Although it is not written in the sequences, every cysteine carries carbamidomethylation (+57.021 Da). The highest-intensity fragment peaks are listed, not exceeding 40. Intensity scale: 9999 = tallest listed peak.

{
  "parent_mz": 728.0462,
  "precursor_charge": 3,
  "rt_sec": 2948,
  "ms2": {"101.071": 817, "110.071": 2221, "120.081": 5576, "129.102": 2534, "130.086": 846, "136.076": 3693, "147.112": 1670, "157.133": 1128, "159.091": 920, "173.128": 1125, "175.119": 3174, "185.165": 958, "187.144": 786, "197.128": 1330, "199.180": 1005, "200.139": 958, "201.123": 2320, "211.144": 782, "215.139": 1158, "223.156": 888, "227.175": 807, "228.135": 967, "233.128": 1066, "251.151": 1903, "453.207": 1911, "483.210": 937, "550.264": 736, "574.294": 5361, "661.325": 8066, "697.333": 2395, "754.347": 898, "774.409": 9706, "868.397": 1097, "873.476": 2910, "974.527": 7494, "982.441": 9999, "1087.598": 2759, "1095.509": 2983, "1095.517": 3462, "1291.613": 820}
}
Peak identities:
- 175.12: y1+ +R
- 574.29: y5+
- 661.33: y6+ +S
- 774.41: y7+ +I
- 873.48: y8+ +V
- 974.53: y9+ +T
- 1087.60: y10+ +L
- 251.15: b2+ +HL
- 453.21: b4+ +SD
- 550.26: b5+ +P
- 697.33: b6+ +F
- 754.35: b7+ +G
- 868.40: b8+ +N
- 982.44: b9+ +N
- 1095.52: b10+ +L
- 483.21: b9-NH3++
- 223.16: a2+
- 173.13: int(LS-CO)
- 187.14: int(LT-CO)
- 197.13: int(LT-H2O)
- 199.18: int(LL-CO)
- 200.14: int(NL-CO)
- 201.12: int(LS)
- 215.14: int(LT)
- 227.18: int(LL)
- 228.14: int(NL)
- 110.07: Imm-H
- 120.08: Imm-F
Best hit: HLSDPFGNNLLTVISGNVER, 0.99
Mods: none
Molecular formula: C95H152N28O31
Precursor error: -0.5 ppm
Intensity explained: 82%
Cleavages seen: 14 of 19
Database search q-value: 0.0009
From protein: Chlorophyll a-b binding protein, chloroplastic (25496571, A0A072U9H4)
Protein positions: 266-285
Precursor neutral mass: 2181.117 Da
Residues whose order the peaks leave open: H1-L2, S3-D4, G16-E19

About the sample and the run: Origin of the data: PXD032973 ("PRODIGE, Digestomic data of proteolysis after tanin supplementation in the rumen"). The biological material was derived from Medicago x varia. Peptides from in vitro digestion extracted as in published meat-digestion protocol; identification by high-resolution LC-MS/MS (LTQ Orbitrap Velos, Q Exactive HF), label-free quantitation of peptidomic and proteomic data. Peptides were produced with trypsin as the protease.